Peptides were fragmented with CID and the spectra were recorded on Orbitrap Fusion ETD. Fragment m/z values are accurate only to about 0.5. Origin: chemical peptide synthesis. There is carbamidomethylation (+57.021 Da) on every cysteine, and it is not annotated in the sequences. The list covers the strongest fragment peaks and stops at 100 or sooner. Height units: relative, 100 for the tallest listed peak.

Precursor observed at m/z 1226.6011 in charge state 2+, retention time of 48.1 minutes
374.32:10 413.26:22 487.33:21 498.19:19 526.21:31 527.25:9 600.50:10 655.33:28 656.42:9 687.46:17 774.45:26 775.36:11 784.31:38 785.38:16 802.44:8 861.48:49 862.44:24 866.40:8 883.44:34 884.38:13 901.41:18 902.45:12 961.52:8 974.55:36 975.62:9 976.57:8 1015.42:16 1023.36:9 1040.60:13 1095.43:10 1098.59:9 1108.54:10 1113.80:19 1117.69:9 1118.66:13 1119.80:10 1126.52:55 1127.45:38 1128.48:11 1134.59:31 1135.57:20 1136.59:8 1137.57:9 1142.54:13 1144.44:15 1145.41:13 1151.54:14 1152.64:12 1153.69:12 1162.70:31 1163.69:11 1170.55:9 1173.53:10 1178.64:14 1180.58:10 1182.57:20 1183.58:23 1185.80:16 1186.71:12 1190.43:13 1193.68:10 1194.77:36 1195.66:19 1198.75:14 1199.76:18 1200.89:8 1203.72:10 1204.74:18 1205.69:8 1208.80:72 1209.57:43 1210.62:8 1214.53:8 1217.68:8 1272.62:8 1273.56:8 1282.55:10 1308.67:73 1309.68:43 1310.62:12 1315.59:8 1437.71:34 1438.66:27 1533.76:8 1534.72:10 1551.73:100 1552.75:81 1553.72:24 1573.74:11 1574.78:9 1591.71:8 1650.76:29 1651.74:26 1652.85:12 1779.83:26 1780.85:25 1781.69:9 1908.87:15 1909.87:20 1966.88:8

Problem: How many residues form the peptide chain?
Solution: Its length is 22 residues.

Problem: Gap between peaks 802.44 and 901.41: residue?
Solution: The peaks are 98.97 apart, matching valine (V) with residue mass 99.07.

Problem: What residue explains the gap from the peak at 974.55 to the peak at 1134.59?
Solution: The interval measures 160.04 and matches cysteine (C) with carbamidomethylation, residue mass 160.03.

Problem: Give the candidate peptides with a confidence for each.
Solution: EPFGLEEVNESSCLSSSLLINK
Confidence in the match: very strong, 99%

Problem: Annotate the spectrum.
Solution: 374.32 y3, 487.33 y4, 526.21 b5-H2O, 527.25 b5-H2O M+1, 600.50 y5, 655.33 b6-H2O, 656.42 b6-H2O M+1, 687.46 y6, 774.45 y7, 775.36 y7 M+1, 784.31 b7-H2O, 785.38 b7-H2O M+1, 802.44 b7, 861.48 y8, 862.44 y8 M+1, 883.44 b8-H2O, 884.38 b8-H2O M+1, 901.41 b8, 902.45 b8 M+1, 974.55 y9, 975.62 y9 M+1, 1015.42 b9, 1113.80 y20 2+, 1126.52 b10-H2O, 1127.45 b10-H2O M+1, 1134.59 y10, 1135.57 y10 M+1, 1144.44 b10, 1145.41 b10 M+1, 1214.53 b11-NH3, 1217.68 prec-H2O 2+, 1308.67 y12, 1309.68 y12 M+1, 1437.71 y13, 1438.66 y13 M+1, 1533.76 y14-H2O, 1534.72 y14-NH3, 1551.73 y14, 1552.75 y14 M+1, 1573.74 b14-H2O, 1574.78 b14-H2O M+1, 1591.71 b14, 1650.76 y15, 1651.74 y15 M+1, 1779.83 y16, 1780.85 y16 M+1, 1908.87 y17, 1909.87 y17 M+1

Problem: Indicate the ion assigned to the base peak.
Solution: Peak m/z 1551.73 -> y14: the last 14 residues (NESSCLSSSLLINK), charge 1+.

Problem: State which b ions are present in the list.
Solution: b7, b8, b9, b10 and b14.

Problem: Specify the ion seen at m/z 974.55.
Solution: The ion y9 gives the peak at m/z 974.55; it corresponds to the last 9 residues (LSSSLLINK), charge 1+.

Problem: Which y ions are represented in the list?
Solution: y3, y4, y5, y6, y7, y8, y9, y10, y12, y13, y14, y15, y16, y17 and y20.